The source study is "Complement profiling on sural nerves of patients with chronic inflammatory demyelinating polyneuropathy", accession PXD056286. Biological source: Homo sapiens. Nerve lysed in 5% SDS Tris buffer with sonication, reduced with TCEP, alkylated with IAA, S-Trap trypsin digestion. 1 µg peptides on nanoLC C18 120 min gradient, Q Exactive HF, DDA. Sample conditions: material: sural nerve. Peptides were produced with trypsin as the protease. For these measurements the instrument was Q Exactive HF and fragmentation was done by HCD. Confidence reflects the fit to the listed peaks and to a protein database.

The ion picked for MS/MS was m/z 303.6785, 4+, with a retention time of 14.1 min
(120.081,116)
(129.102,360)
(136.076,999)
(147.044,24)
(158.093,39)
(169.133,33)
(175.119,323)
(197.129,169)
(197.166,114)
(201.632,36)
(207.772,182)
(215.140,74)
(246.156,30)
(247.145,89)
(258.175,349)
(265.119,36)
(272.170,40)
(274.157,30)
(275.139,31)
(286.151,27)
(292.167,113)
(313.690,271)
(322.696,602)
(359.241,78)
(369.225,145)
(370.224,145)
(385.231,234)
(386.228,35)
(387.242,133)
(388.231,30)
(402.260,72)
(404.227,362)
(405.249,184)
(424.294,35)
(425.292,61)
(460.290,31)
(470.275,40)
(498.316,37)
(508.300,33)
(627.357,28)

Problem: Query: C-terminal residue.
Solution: That is arginine (R).

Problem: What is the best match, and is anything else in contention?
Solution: KYLYEIARR
Assignment confidence: 0.99

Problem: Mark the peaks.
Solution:
- 136.076: imm(Y)
- 158.093: y1-NH3
- 175.119: y1
- 201.632: y3²⁺
- 258.175: y4²⁺
- 274.157: b2-H2O
- 275.139: b2-NH3
- 292.167: b2
- 313.690: y5-H2O²⁺
- 322.696: y5²⁺
- 385.231: y3-NH3
- 387.242: b3-H2O
- 402.260: y3
- 404.227: y6²⁺
- 405.249: b3
- 470.275: int(EIAR)
- 498.316: y4-NH3
- 627.357: y5-NH3

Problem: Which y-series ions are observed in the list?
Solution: y1, y3, y4, y5 and y6.

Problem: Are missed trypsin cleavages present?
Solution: Yes, 2: after K1 and R8.

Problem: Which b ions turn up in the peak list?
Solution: b2 and b3.